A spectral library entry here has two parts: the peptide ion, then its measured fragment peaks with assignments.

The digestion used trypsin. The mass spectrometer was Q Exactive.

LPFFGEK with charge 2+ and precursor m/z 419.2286
[217.133, 48] internal PF-CO
[245.126, 28] internal PF
[333.175, 39] y3
[362.683, 35] y6++
[480.248, 93] y4
[595.278, 34]
[627.310, 100] y5
[658.363, 27]
[698.111, 28]
[724.357, 28] y6
[726.371, 28]
Confidence in the match: almost certain